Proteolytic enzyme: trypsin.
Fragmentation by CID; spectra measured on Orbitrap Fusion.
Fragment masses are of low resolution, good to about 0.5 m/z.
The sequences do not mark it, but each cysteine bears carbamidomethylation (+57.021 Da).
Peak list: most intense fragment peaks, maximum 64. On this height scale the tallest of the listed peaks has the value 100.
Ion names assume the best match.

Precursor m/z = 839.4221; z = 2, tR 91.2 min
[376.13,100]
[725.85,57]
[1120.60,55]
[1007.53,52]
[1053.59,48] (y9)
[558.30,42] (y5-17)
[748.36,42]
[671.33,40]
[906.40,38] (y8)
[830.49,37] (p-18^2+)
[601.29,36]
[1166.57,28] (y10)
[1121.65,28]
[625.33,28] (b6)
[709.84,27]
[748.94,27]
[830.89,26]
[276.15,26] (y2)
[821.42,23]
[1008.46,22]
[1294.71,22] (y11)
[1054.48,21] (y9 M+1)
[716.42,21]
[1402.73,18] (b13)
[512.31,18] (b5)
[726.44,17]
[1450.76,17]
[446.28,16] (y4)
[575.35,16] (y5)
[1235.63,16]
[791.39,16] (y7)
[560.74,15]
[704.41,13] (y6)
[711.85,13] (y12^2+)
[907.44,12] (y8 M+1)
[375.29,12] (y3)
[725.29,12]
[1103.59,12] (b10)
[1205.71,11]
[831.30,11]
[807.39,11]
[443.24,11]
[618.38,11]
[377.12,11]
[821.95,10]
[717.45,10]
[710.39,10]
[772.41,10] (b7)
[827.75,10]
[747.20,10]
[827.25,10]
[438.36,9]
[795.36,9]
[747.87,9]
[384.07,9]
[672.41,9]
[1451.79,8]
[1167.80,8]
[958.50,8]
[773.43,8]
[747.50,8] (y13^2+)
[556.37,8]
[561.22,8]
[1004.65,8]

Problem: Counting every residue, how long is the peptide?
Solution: Its length is 15 residues.

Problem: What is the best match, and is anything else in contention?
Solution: ALAQQLFDSEEAVTR
P(correct): 99%

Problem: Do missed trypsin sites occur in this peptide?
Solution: There are none.

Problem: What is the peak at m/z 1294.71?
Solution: Ion: y11. m/z: 1294.71. Corresponds to the last 11 residues (QLFDSEEAVTR), charge 1+.

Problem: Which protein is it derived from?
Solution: Clp R domain-containing protein (AB1Y20_018115, A0AB34JNW9), residues 593 to 607.

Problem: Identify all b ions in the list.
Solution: b5, b6, b7, b10 and b13.